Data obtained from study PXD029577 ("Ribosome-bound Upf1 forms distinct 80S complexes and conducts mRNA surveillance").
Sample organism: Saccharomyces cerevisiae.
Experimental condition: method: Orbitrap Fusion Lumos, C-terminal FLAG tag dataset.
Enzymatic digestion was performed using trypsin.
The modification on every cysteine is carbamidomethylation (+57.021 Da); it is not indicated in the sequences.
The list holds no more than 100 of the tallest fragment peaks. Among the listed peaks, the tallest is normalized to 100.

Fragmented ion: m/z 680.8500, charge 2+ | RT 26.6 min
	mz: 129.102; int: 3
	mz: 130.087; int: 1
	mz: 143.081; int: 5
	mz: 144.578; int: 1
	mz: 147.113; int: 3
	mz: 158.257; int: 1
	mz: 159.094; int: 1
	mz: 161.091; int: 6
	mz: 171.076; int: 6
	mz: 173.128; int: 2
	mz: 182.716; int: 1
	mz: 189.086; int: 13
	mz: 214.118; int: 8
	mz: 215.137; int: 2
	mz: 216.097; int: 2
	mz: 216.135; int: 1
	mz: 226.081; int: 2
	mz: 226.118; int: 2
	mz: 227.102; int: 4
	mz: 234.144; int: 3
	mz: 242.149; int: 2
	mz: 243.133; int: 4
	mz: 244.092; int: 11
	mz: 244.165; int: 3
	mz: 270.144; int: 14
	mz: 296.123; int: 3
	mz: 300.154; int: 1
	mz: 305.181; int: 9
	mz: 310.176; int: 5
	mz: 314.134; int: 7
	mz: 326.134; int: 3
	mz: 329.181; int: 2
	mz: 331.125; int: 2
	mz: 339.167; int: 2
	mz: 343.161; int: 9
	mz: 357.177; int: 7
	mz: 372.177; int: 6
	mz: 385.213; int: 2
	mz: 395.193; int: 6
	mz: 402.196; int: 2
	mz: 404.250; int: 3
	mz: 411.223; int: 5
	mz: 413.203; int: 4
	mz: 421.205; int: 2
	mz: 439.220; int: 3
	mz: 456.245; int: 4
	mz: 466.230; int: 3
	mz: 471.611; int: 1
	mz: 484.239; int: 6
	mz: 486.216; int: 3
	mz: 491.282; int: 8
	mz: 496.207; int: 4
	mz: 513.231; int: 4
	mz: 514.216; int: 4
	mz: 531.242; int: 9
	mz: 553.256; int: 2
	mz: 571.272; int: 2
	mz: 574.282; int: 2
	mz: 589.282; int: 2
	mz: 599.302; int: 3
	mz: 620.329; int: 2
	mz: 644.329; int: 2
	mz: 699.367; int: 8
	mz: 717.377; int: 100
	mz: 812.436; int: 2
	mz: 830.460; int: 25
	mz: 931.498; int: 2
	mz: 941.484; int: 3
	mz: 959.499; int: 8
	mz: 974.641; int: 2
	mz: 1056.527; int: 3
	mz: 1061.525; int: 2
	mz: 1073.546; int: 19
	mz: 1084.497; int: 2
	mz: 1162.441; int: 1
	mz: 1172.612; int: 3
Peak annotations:
mz,ion
147.11,y(1) +K
234.14,y(2) +S
305.18,y(3) +A
404.25,y(4) +V
491.28,y(5) +S
620.33,y(6) +E
717.38,y(7) +P
830.46,y(8) +I
959.50,y(9) +E
1073.55,y(10) +N
1172.61,y(11) +V
189.09,b(2) +ST
402.20,b(4) +VN
531.24,b(5) +E
644.33,b(6) +I
1056.53,b(10)
129.10,y(1)-H2O
130.09,y(1)-NH3
216.14,y(2)-H2O
699.37,y(7)-H2O
941.48,y(9)-H2O
171.08,b(2)-H2O
270.14,b(3)-H2O
513.23,b(5)-H2O
514.22,b(5)-NH3
161.09,a(2)
214.12,int. VN
215.14,int. EI-CO
216.10,int. NE-CO
226.08,int. NE-H2O
227.10,int. PE
243.13,int. EI
244.09,int. NE
296.12,int. PES-H2O
314.13,int. PES
339.17,int. NEI-H2O
343.16,int. VNE
357.18,int. NEI
413.20,int. PESV
456.25,int. VNEI
484.24,int. PESVA
571.27,int. PESVAS
Best match: STVNEIPESVASK (very strong)
Calculated mass: 1359.6882 Da | Mass error: -2.0 ppm | Matched intensity: 80% | Bond coverage: 11 of 12 | Source protein: Large ribosomal subunit protein mL44 (MRPL3, P36516) | Residues: 82-94 | Organism: Saccharomyces cerevisiae | Order not fixed by the main ion series: S1-T2